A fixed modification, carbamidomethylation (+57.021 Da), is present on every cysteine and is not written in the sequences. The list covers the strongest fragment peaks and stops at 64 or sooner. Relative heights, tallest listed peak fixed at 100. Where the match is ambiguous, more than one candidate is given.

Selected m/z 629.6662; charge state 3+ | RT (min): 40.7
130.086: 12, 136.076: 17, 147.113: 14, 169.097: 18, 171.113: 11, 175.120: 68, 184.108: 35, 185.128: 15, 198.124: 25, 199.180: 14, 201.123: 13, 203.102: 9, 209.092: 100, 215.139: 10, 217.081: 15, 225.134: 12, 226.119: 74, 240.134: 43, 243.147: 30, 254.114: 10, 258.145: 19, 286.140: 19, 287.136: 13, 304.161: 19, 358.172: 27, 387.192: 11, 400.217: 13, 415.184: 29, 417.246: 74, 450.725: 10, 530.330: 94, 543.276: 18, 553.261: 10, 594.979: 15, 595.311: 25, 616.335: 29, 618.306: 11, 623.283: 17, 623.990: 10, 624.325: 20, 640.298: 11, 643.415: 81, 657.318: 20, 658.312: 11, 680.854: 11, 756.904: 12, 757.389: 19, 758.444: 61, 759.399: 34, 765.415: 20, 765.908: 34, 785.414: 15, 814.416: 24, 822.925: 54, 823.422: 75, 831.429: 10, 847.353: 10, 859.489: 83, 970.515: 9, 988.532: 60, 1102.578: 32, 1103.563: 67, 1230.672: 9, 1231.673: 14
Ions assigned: 171.113 -> int. GL; 175.120 -> y1; 217.081 -> int. TD; 225.134 -> b2-H2O; 226.119 -> b2-NH3; 240.134 -> int. EK-H2O; 243.147 -> b2; 258.145 -> int. EK; 286.140 -> int. DGL; 287.136 -> y2-NH3; 304.161 -> y2; 358.172 -> b3; 400.217 -> y3-NH3; 415.184 -> int. DGLE; 417.246 -> y3; 530.330 -> y4; 543.276 -> y9-NH3(2+); 623.990 -> precursor-NH3(3+); 624.325 -> precursor-NH3(3+) 13C; 640.298 -> b6-NH3; 643.415 -> y5; 657.318 -> b6; 756.904 -> y13-NH3(2+); 758.444 -> y6; 765.415 -> y13(2+); 785.414 -> b7; 814.416 -> y14-NH3(2+); 822.925 -> y14(2+); 823.422 -> y14(2+) 13C; 859.489 -> y7; 970.515 -> y8-H2O; 988.532 -> y8; 1102.578 -> y9; 1230.672 -> y10
Shortlist:
1. NKDGLEKNETDIILER	near certain, 99%
Molecular formula: C79H135N23O30
Calculated monoisotopic mass: 1885.9745 Da
Intensity explained: 65%
Source protein: Tetratricopeptide repeat protein (MXAN_2541, Q1D9B3)
Location: 495-510
Species: Myxococcus xanthus
Observed mass: 1885.977 Da
Order taken from the database: N1-K2, G4-E6

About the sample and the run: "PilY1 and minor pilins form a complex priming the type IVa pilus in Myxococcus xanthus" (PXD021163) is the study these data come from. Organism(s): Myxococcus xanthus DK 1622. The sample: strain: DK1622 derivative. Digestion enzyme: trypsin. Source instrument: Q Exactive.